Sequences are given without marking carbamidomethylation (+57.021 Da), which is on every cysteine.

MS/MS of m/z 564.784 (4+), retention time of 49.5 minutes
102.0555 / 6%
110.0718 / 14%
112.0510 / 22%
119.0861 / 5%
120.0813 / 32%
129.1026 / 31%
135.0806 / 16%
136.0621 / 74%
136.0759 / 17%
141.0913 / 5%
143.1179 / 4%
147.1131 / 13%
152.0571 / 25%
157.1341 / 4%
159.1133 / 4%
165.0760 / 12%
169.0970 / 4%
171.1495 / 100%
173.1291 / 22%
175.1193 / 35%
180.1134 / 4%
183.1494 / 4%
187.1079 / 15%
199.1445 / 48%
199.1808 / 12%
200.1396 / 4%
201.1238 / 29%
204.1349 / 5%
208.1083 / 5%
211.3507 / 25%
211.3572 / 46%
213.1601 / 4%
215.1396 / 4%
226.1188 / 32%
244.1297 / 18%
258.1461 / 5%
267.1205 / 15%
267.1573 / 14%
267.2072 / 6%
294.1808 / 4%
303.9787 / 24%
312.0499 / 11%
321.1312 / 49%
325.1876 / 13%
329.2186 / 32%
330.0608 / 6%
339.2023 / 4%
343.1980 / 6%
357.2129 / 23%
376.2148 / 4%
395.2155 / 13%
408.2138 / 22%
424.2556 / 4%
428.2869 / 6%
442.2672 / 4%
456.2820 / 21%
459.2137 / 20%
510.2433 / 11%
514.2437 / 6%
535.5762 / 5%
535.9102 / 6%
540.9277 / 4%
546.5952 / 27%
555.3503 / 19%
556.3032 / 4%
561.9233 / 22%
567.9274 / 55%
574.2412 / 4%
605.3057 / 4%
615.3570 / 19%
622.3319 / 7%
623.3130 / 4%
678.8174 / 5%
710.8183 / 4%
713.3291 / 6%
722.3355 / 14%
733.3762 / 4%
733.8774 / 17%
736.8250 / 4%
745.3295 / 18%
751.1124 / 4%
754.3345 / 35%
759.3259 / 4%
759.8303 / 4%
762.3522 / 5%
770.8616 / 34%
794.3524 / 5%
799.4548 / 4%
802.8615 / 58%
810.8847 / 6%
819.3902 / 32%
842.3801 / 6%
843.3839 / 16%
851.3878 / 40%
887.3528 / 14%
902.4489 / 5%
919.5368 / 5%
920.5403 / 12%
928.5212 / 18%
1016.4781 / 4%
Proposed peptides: {"VVVSGLPPSGSW(diox)QDLKDHM(ox)R": 0.75, "VVVSGLPPSGSW(diox)QDLKDH(ox)MR": 0.05, "other": 0.20}
The fragments leave the site open.
Organism: Mus musculus
Ions assigned (first sequence):
- imm H, 110.0718
- a2, 171.1495
- y1, 175.1193
- b2, 199.1445
- VSG-H2O internal, 226.1188
- VSG internal, 244.1297
- SGL internal, 258.1461
- VVSG internal, 343.1980
- DLK internal, 357.2129
- y6-CH4SO++, 376.2148
- y3-CH4SO, 395.2155
- y6++, 408.2138
- b5-H2O, 424.2556
- b5, 442.2672
- y3, 459.2137
- y4-CH4SO, 510.2433
- y13+++, 535.5762
- y13+++ iso1, 535.9102
- b6, 555.3503
- y14+++, 567.9274
- y4, 574.2412
- y11-CH4SO++, 678.8174
- y11++, 710.8183
- y12-CH4SO++, 722.3355
- y12-H2O++, 745.3295
- y12++, 754.3345
- y13-CH4SO++, 770.8616
- y13-NH3++, 794.3524
- y13++, 802.8615
- y14-CH4SO++, 819.3902
- y14-H2O++, 842.3801
- y14++, 851.3878

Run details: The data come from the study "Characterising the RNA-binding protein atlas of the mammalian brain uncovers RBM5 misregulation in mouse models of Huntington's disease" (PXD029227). Source species: Mus musculus. Recorded for this sample: material: brain hemisphere dissociated cells; genotype: wild type (R6/2 littermate); treatment: UV cross-linked (254 nm); extract: oligo(dT) pull-down of RNA-bound peptides; method: Q Exactive HF, C18 nanoLC, DDA. Protease for the digest: trypsin. Fragmentation: HCD.